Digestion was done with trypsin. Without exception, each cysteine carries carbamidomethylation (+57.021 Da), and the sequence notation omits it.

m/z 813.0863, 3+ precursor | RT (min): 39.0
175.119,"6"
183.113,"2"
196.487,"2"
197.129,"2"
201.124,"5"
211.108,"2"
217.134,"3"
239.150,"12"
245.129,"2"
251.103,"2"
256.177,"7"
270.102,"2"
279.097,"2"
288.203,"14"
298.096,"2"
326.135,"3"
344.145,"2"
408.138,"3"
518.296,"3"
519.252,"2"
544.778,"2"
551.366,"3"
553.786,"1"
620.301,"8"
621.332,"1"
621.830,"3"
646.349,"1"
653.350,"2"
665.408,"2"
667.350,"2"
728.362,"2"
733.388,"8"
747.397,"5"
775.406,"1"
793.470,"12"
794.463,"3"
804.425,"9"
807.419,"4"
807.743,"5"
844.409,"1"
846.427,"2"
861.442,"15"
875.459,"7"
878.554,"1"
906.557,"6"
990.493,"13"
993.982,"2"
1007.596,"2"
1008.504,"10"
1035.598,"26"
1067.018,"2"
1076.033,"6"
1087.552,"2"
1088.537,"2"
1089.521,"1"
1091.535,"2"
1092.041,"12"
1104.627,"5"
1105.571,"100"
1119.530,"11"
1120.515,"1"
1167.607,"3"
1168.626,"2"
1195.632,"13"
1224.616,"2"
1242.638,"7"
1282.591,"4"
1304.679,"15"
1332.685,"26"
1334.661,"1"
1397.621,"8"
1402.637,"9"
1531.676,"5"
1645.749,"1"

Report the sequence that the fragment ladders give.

The precursor has m/z 813.0863 and charge 3+, which gives a neutral mass of 2436.237 Da.

From a start of water plus a proton (19.018), the y ions read from the C-terminal end:
y1 175.119: +156.101 = R
y2 288.203: +113.084 = L/I
y4 518.296: +230.093 = maybe E + T, or M + V; order not shown
y5 646.349: +128.053 = Q
y6 747.397: +101.048 = T
y7 861.442: +114.045 = N
y8 1008.504: +147.062 = F
y9 1105.571: +97.067 = P
y10 1242.638: +137.067 = H
Step from the final y ion to the whole peptide (MH+): 1194.61 = a stretch that the mass alone does not identify

b ions: N-terminus first, starting mass one proton (1.007):
b2 256.177: +255.170 = maybe R + V; order not shown
b 551.366: +295.189 = a stretch that the mass alone does not identify
b 665.408: +114.042 = N
b 793.470: +128.062 = Q
b 906.557: +113.087 = L/I
b 1035.598: +129.041 = E
b 1195.632: +160.034 = C(+57.02)
b 1332.685: +137.053 = H

Together the steps give [gap 255.170][gap 295.189]NQLECHPFNTQ[gap 230.093]LR, with each open stretch written as its mass. L is written for L/I.

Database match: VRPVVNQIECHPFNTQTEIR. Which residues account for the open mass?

The gap of 255.170 is VR, calculated 255.170.
The gap of 295.189 is PVV, calculated 295.190.
The gap of 230.093 is TE, calculated 230.090.
The whole peptide comes to 2436.233 Da, against 2436.237 measured.

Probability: 99%
Peak labels: 175.119 is y1+, 197.129 is int(PV), 217.134 is int(PF-CO), 239.150 is b2-NH3+, 245.129 is int(PF), 256.177 is b2+, 270.102 is int(CH-CO), 288.203 is y2+, 298.096 is int(CH), 518.296 is y4+, 544.778 is y9-NH3++, 551.366 is b5+, 646.349 is y5+, 665.408 is b6+, 747.397 is y6+, 793.470 is b7+, 807.419 is precursor-NH3+++, 844.409 is y7-NH3+, 861.442 is y7+, 878.554 is a8+, 906.557 is b8+, 990.493 is y8-H2O+, 1007.596 is a9+, 1008.504 is y8+, 1035.598 is b9+, 1067.018 is b18-NH3++, 1087.552 is y9-H2O+, 1088.537 is y9-NH3+, 1091.535 is y18++, 1105.571 is y9+, 1195.632 is b10+, 1224.616 is y10-H2O+, 1242.638 is y10+, 1332.685 is b11+, 1402.637 is y11+, 1531.676 is y12+
Probably co-isolated: EVDYEDAALTENTR [z=2] - 344.145 is b3+, 519.252 is y4+, 620.301 is y5+, 733.388 is y6+, 804.425 is y7+, 875.459 is y8+, 1119.530 is y10+, 1282.591 is y11+, 1397.621 is y12+